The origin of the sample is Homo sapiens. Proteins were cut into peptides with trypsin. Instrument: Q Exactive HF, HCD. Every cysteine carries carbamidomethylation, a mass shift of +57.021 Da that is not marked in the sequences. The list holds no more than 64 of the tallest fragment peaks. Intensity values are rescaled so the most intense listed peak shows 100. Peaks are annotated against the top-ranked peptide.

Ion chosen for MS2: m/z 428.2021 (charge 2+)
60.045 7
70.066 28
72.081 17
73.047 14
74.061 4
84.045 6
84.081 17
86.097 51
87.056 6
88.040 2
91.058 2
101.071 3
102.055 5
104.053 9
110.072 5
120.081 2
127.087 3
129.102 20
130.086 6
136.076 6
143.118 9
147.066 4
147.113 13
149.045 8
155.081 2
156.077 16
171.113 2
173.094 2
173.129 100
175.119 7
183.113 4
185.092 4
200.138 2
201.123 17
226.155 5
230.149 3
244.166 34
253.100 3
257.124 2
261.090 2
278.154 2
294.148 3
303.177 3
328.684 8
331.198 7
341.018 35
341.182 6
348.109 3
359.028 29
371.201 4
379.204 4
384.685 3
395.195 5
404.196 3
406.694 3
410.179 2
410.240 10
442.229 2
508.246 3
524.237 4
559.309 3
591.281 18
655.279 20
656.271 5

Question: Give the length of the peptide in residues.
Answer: Number of residues: 7.

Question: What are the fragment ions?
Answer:
a2	173.129
immonium L/I	86.097
y1-H2O	129.102
y5	655.279
y5-CH4SO	591.281
immonium K-NH3	84.081
b2	201.123
y1	147.113
immonium M	104.053
a1	60.045
y3-CH4SO	331.198
immonium E-H2O	84.045
y1-NH3	130.086
y3	395.195
immonium E	102.055
immonium T	74.061
y4	524.237
b2-H2O	183.113
y2	294.148
y2-CH4SO	230.149
y6++	384.685

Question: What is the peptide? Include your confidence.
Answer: {"SLMETM(+15.99)K": "95%", "SLM(+15.99)ETMK": "5%"}